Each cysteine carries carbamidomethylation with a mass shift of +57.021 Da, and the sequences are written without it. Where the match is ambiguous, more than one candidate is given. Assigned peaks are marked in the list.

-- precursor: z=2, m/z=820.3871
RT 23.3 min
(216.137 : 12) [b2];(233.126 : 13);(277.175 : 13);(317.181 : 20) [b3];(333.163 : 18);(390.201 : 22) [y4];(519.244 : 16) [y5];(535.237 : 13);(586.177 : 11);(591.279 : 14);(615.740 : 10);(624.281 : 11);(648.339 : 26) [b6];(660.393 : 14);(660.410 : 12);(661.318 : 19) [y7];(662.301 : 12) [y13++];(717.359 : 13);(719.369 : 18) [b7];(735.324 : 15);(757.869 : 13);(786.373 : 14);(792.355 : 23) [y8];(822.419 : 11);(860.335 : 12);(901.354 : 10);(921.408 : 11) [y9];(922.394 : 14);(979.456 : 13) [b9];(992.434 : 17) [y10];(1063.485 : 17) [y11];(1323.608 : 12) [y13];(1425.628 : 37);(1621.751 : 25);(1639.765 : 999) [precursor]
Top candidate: KSTPYAAQ[Deamidated]MAAEDAGK (secure, 99%)
Precursor error: +2.3 ppm
Cleavages seen: 9 of 15
Protein: Small ribosomal subunit protein uS11 (rpsK, B8H4F7)
Species: Caulobacter vibrioides
Precursor neutral mass: 1638.760 Da
Stretches of unproven order: K1-S2, P4-Y5, D13-K16

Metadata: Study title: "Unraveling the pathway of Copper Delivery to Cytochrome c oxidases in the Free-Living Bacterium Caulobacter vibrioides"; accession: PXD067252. The sample is from Caulobacter vibrioides NA1000. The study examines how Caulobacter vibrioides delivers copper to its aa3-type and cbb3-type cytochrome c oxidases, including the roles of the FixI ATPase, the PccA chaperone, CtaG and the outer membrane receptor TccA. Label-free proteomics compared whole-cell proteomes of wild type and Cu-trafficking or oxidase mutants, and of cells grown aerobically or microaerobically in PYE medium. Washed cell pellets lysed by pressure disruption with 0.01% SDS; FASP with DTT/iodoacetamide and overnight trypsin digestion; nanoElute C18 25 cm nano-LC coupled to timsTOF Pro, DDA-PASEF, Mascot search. Conditions of this sample: strain: NA1000; material: whole cells. Proteins were cut into peptides with trypsin. Instrument: timsTOF Pro.